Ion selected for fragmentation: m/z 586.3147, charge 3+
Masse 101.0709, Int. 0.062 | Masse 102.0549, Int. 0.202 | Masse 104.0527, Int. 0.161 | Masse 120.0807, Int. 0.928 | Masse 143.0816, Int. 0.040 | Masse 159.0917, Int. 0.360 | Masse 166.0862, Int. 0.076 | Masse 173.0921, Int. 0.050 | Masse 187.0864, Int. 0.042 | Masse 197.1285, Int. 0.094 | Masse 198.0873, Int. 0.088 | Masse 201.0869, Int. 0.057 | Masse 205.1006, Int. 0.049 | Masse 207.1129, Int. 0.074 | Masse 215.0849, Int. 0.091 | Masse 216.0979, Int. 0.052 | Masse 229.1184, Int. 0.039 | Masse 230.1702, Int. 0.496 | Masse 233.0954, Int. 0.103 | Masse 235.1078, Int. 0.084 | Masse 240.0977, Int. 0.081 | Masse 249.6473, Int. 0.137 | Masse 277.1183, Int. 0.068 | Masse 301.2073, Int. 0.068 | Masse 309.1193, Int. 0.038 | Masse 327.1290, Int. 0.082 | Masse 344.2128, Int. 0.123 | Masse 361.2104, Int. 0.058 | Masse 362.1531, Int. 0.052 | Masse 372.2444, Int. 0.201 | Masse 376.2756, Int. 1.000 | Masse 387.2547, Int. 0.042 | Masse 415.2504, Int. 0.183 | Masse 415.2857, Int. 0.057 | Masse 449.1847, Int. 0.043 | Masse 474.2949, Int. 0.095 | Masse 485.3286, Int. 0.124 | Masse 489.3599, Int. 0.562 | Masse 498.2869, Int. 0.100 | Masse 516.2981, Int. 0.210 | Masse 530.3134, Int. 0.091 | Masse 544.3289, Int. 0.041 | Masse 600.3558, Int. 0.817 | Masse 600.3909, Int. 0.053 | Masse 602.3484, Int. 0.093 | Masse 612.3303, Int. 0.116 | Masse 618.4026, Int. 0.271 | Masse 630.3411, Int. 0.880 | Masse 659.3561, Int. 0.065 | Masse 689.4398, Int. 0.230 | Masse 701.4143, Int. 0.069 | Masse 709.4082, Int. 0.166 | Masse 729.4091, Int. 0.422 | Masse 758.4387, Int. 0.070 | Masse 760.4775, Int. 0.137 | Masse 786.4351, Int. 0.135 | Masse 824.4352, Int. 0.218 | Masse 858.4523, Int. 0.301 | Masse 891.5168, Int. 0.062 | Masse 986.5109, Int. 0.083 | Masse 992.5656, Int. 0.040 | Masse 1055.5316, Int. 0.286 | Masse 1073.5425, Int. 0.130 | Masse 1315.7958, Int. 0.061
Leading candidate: [TMT6plex]-AAIDWFDGK[TMT6plex]EF (prob. 0.99)
Modified residues: a TMT 6/10/11-plex tag on the N-terminus and a TMT 6/10/11-plex tag on K9 | Monoisotopic mass: 1755.9238 Da | Precursor mass error: -0.9 ppm | Bonds covered: 8 of 10 | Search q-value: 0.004 | Observed mass: 1755.922 Da
Identified fragments: 102.0549 [imm(E)], 120.0807 [imm(F)], 159.0917 [imm(W)], 166.0862 [y1], 230.1702 [whole tag], 277.1183 [y2-H2O], 301.2073 [b1], 372.2444 [b2], 449.1847 [int(DWF)], 485.3286 [b3], 530.3134 [int(DGK[TMT6plex])], 544.3289 [int(GK[TMT6plex]E)], 600.3558 [b4], 659.3561 [int(DGK[TMT6plex]E)], 709.4082 [y4], 758.4387 [a5], 786.4351 [b5], 824.4352 [y5]

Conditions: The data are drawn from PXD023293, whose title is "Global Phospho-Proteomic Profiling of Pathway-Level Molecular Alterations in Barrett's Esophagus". The sample was taken from Homo sapiens. Sample details: material: esophageal biopsy; multiplexed: Barrett's esophagus, paired adjacent normal and non-Barrett's control biopsies. The proteins were cleaved with trypsin. Measurements were performed with Q Exactive HF-X as the instrument. Fragment m/z values are singly charged equivalents where a charge could be assigned, and as recorded otherwise.